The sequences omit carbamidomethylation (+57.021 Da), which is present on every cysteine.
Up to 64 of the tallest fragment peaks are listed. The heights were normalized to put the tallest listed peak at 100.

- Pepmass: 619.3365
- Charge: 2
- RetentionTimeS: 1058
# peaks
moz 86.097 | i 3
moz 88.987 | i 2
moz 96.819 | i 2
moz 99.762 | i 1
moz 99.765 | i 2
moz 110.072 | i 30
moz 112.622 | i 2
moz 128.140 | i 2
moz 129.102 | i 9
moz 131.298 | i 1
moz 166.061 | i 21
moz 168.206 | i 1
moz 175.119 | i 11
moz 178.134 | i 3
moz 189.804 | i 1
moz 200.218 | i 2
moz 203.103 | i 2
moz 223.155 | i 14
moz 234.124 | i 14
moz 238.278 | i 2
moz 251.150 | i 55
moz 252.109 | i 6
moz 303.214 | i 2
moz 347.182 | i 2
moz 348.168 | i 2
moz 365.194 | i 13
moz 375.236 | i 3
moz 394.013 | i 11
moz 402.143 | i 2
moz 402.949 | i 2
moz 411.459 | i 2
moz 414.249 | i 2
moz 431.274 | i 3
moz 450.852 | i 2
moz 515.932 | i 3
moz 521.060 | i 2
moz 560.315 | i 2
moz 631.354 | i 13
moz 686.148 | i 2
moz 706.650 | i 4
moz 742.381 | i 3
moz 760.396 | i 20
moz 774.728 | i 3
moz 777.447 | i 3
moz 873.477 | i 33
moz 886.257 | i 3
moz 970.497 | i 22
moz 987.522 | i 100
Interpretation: LHNLEAEQKR
Confidence: confident, 99%
Elemental formula: C52H88N18O17
Error: +0.8 ppm
Cleavages seen: 8 of 9
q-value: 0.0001
Measured neutral mass: 1236.658 Da
Annotation:
imm(L/I) 86.097
imm(H) 110.072
y1 175.119
a2 223.155
b2 251.150
HN internal 252.109
y2 303.214
b3-H2O 347.182
b3-NH3 348.168
b3 365.194
y3-NH3 414.249
y3 431.274
y4 560.315
y5 631.354
y6-H2O 742.381
y6 760.396
y7 873.477
y8-NH3 970.497
y8 987.522

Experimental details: In terms of species, the sample is from Schistosoma mansoni. Recorded for this sample: material: esophageal fragment; time: adult, 45 days after mouse infection. Digested with trypsin.